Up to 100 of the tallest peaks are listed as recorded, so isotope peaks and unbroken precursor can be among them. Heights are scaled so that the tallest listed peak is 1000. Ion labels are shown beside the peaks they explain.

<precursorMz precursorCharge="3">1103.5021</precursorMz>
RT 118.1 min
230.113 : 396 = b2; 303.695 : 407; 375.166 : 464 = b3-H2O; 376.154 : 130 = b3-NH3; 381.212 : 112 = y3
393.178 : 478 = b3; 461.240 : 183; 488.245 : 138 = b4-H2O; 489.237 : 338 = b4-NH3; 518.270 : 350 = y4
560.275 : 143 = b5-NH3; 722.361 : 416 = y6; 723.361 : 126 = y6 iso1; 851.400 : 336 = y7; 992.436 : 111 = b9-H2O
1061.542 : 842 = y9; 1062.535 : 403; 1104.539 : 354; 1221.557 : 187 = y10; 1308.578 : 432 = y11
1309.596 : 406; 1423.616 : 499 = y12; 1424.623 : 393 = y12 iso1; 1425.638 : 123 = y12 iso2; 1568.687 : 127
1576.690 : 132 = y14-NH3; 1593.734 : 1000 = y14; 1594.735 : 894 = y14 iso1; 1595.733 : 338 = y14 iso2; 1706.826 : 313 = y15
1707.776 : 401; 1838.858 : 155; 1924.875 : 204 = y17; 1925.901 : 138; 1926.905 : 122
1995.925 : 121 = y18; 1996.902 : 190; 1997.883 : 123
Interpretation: QTYIAMGNMMTAASMIGIDSC[Carbamidomethyl]PIEGFHYAK
Match confidence: 0.90
Other candidates: none found
Chemical formula: C143H222N36O44S5
Precursor error: +0.0 ppm
Bond coverage: 14 of 29
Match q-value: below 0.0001
Source protein: NAD(P)H-dependent oxidoreductase (IGS65_000725, A0AAX1K3V7)
Protein positions: 144-173
Precursor neutral mass: 3307.484 Da

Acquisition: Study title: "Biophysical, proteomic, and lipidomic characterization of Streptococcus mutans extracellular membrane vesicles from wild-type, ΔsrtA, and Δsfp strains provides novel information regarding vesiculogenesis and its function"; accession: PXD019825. This sample is of Streptococcus mutans serotype C origin. The digesting enzyme was trypsin. The instrument in this experiment was Q Exactive HF.